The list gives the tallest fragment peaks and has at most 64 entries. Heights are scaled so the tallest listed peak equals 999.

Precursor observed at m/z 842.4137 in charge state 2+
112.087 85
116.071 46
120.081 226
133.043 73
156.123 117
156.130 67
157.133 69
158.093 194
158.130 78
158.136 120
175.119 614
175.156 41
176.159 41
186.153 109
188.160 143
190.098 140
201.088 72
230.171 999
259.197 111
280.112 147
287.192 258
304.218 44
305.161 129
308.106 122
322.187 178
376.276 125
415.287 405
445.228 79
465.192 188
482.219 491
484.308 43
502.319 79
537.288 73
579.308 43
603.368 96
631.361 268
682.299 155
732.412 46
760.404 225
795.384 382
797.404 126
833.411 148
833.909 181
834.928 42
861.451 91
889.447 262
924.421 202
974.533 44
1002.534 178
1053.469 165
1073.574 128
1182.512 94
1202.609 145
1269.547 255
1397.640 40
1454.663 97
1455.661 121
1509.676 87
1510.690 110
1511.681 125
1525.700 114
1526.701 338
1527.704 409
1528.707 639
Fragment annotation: R-NH3 immonium at 112.09, F immonium at 120.08, C(cam) immonium at 133.04, y1-NH3 at 158.09, y1 at 175.12, AE internal at 201.09, tag ion at 230.17, C[+57.0215]F-CO internal at 280.11, y2-NH3 at 305.16, C[+57.0215]F internal at 308.11, y2 at 322.19, b2 at 415.29, b6^2 at 445.23, y3-NH3 at 465.19, y3 at 482.22, b3-H2O at 484.31, b3 at 502.32, b8^2 at 537.29, a4 at 603.37, b4 at 631.36, y5 at 682.30, a5 at 732.41, b5 at 760.40, y6 at 795.38, p-H2O^2 at 833.41, p-NH3^2 at 833.91, a6 at 861.45, b6 at 889.45, y7 at 924.42, a7 at 974.53, b7 at 1002.53, y8 at 1053.47, b8 at 1073.57, y9 at 1182.51, b9 at 1202.61, y10 at 1269.55
Likeliest peptide: GK[+229.1629]SEEELAEC[+57.0215]FR, probability 99%
Mass error: -0.5 ppm
Cleavages seen: 10 of 11
Source protein: Troponin C, skeletal muscle (Tnnc2, P20801)
Position in protein: 90-101
Observed mass: 1682.813 Da
Residues the ladder does not order: G1-K2

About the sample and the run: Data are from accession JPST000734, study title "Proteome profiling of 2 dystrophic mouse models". The sample material stems from Mus musculus. Sample details: strain: C57BL/6 background; material: tibialis anterior muscle; health: mixed: healthy and Duchenne muscular dystrophy models; multiplexed genotypes: wild type, mdx, mdx52 (3 mice each); fraction: IEF fraction 47. enzyme=trypsin. Instrument: Q Exactive, HCD.